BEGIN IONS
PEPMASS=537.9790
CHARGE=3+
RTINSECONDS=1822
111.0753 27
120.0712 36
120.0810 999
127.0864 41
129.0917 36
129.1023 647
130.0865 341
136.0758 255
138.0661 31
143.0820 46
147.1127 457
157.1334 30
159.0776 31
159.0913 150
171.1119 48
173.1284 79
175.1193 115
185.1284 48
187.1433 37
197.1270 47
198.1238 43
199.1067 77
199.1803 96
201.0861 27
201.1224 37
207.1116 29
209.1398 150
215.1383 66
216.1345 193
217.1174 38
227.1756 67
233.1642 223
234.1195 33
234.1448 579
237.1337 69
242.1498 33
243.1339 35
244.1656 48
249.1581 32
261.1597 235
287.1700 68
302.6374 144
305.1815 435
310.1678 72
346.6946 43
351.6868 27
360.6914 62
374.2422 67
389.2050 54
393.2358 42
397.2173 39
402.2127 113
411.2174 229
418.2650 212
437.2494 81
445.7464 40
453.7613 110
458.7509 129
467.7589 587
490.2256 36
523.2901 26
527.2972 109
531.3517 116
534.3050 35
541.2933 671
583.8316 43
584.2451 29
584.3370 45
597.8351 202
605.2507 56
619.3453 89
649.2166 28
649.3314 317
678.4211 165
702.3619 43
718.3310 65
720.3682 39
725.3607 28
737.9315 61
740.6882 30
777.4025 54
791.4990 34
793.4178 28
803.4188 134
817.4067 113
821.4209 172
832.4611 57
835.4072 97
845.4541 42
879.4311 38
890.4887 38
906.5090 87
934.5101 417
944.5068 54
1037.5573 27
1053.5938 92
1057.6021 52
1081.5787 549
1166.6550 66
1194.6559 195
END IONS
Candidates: {"HVRPETTLFIIASK": "99%"}
Formula: C74H122N20O20
Theoretical neutral mass: 1610.9144 Da
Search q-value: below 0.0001
Organism: Echinococcus multilocularis
Marked peaks:
mz,ion
120.0810,imm F
129.1023,y1-H2O
130.0865,y1-NH3
147.1127,y1
157.1334,int. IA-CO
159.0776,int. AS
185.1284,int. IA
187.1433,int. TL-CO
197.1270,int. TL-H2O
199.1803,int. II-CO
201.1224,y4-NH3++
209.1398,a2
215.1383,int. TL
216.1345,y2-H2O
217.1174,y2-NH3
227.1756,int. II
233.1642,int. LF-CO
234.1448,y2
237.1337,b2
261.1597,int. LF
287.1700,y3-H2O
305.1815,y3
310.1678,b5++
351.6868,b6-H2O++
360.6914,b6++
374.2422,int. LFI
393.2358,b3
402.2127,b7-H2O++
411.2174,b7++
418.2650,y4
458.7509,b8-H2O++
467.7589,b8++
531.3517,y5
541.2933,b9++
597.8351,b10++
678.4211,y6
702.3619,b6-H2O
720.3682,b6
737.9315,y13++
791.4990,y7
803.4188,b7-H2O
821.4209,b7
906.5090,a8
934.5101,b8
1081.5787,b9
1194.6559,b10

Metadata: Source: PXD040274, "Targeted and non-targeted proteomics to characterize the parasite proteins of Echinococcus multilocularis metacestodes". The origin of the sample is Echinococcus multilocularis. Protease for the digest: trypsin. Precursor fragmentation: HCD.